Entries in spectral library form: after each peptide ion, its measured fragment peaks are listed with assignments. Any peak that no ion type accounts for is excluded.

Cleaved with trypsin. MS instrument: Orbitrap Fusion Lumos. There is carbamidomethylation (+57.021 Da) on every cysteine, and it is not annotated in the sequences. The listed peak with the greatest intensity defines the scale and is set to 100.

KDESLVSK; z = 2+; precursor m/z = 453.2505
101.1070:8(a1+)  129.1020:100(y1-H2O+)  130.0861:34(y1-NH3+)  147.1126:43(y1+)
201.1236:8(internal SL)  216.1335:22(a2+)  217.1175:5(y2-NH3+)  226.1185:8(b2-H2O+)
227.1024:11(b2-NH3+)  234.1445:76(y2+)  244.1292:12(b2+)  245.0763:14(internal DE)
312.1551:7(internal ESL-H2O)  314.0965:21(internal DES-H2O)  330.1662:7(internal ESL)  332.1068:24(internal DES)
333.2133:28(y3+)  355.1595:15(b3-H2O+)  373.1718:5(b3+)  389.2032:9(y7++)
442.1942:6(b4-H2O+)  443.1764:8(b4-NH3+)  445.1929:19(internal DESL)  446.2955:6(y4+)
460.2022:7(b4+)  533.3258:15(y5+)  545.2905:9(a5+)  555.2758:7(b5-H2O+)
556.2631:8(b5-NH3+)  573.2858:26(b5+)  644.3600:20(y6-H2O+)  654.3524:5(b6-H2O+)
655.3331:6(b6-NH3+)  662.3700:27(y6+)  672.3530:11(b6+)  759.3883:12(b7+)
777.3962:90(y7+)
Estimated confidence: 0.99

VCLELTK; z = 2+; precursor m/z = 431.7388
102.0546:1(imm E)  129.1020:13(y1-H2O+)  130.0860:9(y1-NH3+)  133.0427:9(imm C(cam))
147.1125:18(y1+)  187.1440:2(internal LT-CO)  215.1385:13(internal LT)  225.1225:1(internal LE-H2O)
230.1493:9(y2-H2O+)  232.1110:12(a2+)  243.1333:25(internal LE)  246.1264:22(internal CL-CO)
248.1599:39(y2+)  260.1057:24(b2+)  274.1214:23(internal CL)  326.1700:4(internal ELT-H2O)
343.2324:4(y3-H2O+)  344.1805:3(internal ELT)  356.2169:8(internal LEL)  361.2437:37(y3+)
385.1538:3(internal CLE-H2O)  403.1633:53(internal CLE)  457.2651:6(internal LELT)  472.2753:12(y4-H2O+)
490.2861:28(y4+)  502.2360:2(b4+)  516.2476:11(internal CLEL)  585.3585:4(y5-H2O+)
603.3696:67(y5+)  745.3903:6(y6-H2O+)  746.3757:8(y6-NH3+)  763.4000:100(y6+)
Estimated confidence: 0.99

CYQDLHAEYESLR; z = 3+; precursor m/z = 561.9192
101.0708:3(imm Q)  110.0712:27(imm H)  133.0428:21(a1+)  136.0755:20(imm Y)
158.0921:2(y1-NH3+)  175.1187:9(y1+)  201.1231:2(internal SL)  209.1034:4(internal HA)
223.1556:3(internal LH-CO)  244.0924:6(internal QD)  251.1497:10(internal LH)  292.1288:3(internal YQ)
296.1057:75(a2+)  322.1866:3(internal LHA)  324.1006:10(b2+)  357.1758:4(internal QDL)
366.1772:6(internal DLH)  375.2345:14(y3+)  400.1618:4(b6-H2O++)  407.1545:6(internal YQD)
452.1592:4(b3+)  493.7376:2(y8-H2O++)  494.2374:4(internal QDLH)  504.2776:12(y4+)
567.1851:7(b4+)  662.2593:3(b5-H2O+)  667.3407:29(y5+)  671.8219:21(y11-H2O++)
778.3745:4(y6-H2O+)  796.3823:42(y6+)  817.3289:6(b6+)  867.4189:100(y7+)
1004.4778:78(y8+)  1117.5623:26(y9+)  1232.5897:27(y10+)  1343.6241:76(y11-NH3+)
1360.6482:24(y11+)  1505.6962:2(y12-H2O+)  1523.7103:24(y12+)
Estimated confidence: 0.99